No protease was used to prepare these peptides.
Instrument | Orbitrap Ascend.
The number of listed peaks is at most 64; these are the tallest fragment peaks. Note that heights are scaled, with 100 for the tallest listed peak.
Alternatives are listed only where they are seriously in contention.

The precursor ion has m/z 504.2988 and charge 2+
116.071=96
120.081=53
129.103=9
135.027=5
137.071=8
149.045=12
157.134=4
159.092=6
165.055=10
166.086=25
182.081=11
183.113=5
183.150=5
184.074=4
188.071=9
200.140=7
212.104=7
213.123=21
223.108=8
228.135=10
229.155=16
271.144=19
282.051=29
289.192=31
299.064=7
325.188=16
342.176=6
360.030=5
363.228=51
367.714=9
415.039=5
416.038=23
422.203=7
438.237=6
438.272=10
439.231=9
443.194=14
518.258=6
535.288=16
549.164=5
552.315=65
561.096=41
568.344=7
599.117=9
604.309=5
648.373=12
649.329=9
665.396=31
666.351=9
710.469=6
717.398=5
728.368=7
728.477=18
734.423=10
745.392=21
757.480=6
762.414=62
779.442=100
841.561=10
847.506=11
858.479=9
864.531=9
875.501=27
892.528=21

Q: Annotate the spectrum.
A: y(1)+ at 116.071, a(2)+ at 183.150, internal NL-CO at 200.140, internal PN at 212.104, internal NL at 228.135, y(2)+ at 229.155, b(3)+ at 325.188, internal NLN at 342.176, b(4)+ at 438.272, internal PNLN at 439.231, b(5)-NH3+ at 535.288, b(5)+ at 552.315, b(6)-NH3+ at 648.373, b(6)+ at 665.396, b(7)-NH3+ at 762.414, b(7)+ at 779.442, a(8)+ at 864.531, b(8)-NH3+ at 875.501, b(8)+ at 892.528

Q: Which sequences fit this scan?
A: LPNLNLNLP (0.98)